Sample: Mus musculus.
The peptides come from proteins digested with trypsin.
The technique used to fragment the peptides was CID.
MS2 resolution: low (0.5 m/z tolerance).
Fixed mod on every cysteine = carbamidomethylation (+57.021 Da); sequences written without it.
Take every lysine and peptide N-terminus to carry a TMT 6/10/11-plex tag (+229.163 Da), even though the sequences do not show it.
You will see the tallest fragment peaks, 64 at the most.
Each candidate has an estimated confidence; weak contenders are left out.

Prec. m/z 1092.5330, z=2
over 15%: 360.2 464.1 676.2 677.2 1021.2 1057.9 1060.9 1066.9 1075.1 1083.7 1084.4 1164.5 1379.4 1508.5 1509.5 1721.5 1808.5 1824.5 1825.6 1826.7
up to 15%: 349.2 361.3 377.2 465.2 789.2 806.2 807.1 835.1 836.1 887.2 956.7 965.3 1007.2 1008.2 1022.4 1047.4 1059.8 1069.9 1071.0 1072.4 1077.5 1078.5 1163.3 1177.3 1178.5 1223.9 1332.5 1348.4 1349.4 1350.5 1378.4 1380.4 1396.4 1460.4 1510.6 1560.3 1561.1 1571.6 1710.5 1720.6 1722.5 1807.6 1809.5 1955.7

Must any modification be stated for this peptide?
Yes; dioxidation on W6.

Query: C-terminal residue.
Arginine [R].

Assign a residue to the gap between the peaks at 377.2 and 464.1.
The peaks are 86.9 apart, matching serine (S) with residue mass 87.0.

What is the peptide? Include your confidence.
FSPDLW(+31.99)GVSVCTVDGQR
Conf.: high
Other candidates: none found

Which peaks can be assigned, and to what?
mz,ion
360.2,y3
835.1,y7
1021.2,y9
1177.3,y11
1508.5,y13
1720.6,y15
1807.6,y16
377.2,b1
464.1,b2
676.2,b4
789.2,b5
1007.2,b6
1163.3,b8
1509.5,b11
1824.5,b14
1378.4,y12-NH3
349.2,a1
1084.4,precursor-NH3²⁺
361.3,y3 isotope
465.2,b2 isotope
677.2,b4 isotope
1022.4,y9 isotope
1510.6,b11 isotope

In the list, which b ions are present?
b1, b2, b4, b5, b6, b8, b11 and b14.

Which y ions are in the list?
y3, y7, y9, y11, y13, y15 and y16.